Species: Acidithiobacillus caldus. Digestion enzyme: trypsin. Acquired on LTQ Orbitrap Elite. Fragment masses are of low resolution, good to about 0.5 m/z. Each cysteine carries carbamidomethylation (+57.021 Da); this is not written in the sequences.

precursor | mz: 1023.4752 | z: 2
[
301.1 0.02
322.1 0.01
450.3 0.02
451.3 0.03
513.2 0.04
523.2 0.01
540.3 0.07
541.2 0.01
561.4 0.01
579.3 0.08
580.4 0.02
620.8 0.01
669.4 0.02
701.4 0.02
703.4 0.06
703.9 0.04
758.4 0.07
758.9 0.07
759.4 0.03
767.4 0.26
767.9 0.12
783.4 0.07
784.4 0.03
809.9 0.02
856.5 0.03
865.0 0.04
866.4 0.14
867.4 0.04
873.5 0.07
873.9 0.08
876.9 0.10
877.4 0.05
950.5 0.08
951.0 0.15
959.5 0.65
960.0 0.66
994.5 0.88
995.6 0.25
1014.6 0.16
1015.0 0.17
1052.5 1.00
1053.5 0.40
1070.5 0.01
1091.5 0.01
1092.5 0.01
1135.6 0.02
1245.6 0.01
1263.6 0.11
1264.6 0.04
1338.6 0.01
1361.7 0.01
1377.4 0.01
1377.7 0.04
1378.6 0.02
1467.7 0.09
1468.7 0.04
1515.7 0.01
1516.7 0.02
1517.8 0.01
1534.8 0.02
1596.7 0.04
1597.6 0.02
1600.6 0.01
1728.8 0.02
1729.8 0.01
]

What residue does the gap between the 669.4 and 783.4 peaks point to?
It works out to 114.0, which fits asparagine (N) (residue mass 114.0).

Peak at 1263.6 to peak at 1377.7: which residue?
It works out to 114.1, which fits asparagine (N) (residue mass 114.0).

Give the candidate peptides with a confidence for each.
  YHPDRNPGDSQAEERFK | 0.99

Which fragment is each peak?
b(9)	1052.5
y(8)	994.5
b(9) M+1	1053.5
y(13)++	767.4
y(8) M+1	995.6
precursor-H2O++	1014.6
y(11)	1263.6
b(15)++	876.9
b(13)	1467.7
y(4)	579.3
b(16)++	950.5
y(15)++	873.5
y(13)-H2O++	758.4
b(6)	783.4
y(12)	1377.7
y(11) M+1	1264.6
b(14)	1596.7
b(13) M+1	1468.7
b(4)	513.2
b(6) M+1	784.4
y(3)	450.3
b(14) M+1	1597.6
b(5)	669.4
y(4) M+1	580.4
y(12) M+1	1378.6
y(9)-H2O	1091.5
b(12)	1338.6